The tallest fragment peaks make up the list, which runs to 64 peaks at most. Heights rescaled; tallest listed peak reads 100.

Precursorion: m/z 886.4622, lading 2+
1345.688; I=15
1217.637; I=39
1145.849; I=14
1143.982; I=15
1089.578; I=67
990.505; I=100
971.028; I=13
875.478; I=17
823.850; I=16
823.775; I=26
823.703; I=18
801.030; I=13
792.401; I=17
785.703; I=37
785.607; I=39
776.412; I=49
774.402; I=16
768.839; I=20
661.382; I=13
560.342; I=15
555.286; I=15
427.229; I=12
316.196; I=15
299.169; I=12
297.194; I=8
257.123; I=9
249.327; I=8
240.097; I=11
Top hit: IGQQQQVDVDTTQALK 99%
Calculated monoisotopic mass: 1770.9112 Da
Intensity explained: 59%
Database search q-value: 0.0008
Source protein: Uncharacterized protein (SS50377_18657, V6LC63)
Protein positions: 318-333
Residues the ladder does not order: I1-Q3, T12-K16
Interpreted peaks:
1345.688; I=15 <y(12)>
1217.637; I=39 <y(11)>
1145.849; I=14 <?>
1143.982; I=15 <?>
1089.578; I=67 <y(10)>
990.505; I=100 <y(9)>
971.028; I=13 <?>
875.478; I=17 <y(8)>
823.850; I=16 <?>
823.775; I=26 <?>
823.703; I=18 <?>
801.030; I=13 <?>
792.401; I=17 <y(14)-H2O++>
785.703; I=37 <?>
785.607; I=39 <?>
776.412; I=49 <y(7)>
774.402; I=16 <?>
768.839; I=20 <?>
661.382; I=13 <y(6)>
560.342; I=15 <y(5)>
555.286; I=15 <b(5)>
427.229; I=12 <b(4)>
316.196; I=15 <?>
299.169; I=12 <b(3)>
297.194; I=8 <?>
257.123; I=9 <int(QQ)>
249.327; I=8 <?>
240.097; I=11 <?>

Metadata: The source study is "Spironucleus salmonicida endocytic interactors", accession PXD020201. Sampled organism(s): Spironucleus salmonicida. Conditions of this sample: extract: native anti-HA co-immunoprecipitation eluate. Proteins were cut into peptides with trypsin. Instrument | Orbitrap Fusion Lumos.